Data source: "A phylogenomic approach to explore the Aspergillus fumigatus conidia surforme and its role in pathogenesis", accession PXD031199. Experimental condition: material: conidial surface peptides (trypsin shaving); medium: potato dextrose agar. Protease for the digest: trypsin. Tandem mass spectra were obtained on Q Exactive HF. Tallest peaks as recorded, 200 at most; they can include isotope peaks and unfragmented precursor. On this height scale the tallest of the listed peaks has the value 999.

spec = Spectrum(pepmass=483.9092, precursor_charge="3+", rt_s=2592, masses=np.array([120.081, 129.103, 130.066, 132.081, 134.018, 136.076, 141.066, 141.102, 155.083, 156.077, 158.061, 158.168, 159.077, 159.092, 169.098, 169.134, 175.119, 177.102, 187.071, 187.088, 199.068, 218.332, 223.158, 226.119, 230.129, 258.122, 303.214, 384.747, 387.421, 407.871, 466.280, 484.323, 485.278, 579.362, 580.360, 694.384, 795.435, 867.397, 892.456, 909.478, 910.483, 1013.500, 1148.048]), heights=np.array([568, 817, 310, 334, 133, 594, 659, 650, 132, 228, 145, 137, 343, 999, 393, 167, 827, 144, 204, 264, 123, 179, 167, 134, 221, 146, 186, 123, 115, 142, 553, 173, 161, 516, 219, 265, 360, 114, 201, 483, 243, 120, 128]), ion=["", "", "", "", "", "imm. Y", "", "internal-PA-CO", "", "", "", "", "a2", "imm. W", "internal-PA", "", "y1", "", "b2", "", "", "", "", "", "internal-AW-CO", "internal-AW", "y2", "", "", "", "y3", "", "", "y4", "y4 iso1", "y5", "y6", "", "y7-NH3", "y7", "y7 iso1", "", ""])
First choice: ADPAWNTDLYKR - 99%
Formula: C65H96N18O20
Mass error: +0.6 ppm
Measured neutral mass: 1448.706 Da
Stretches of unproven order: A1-D2, P3-W5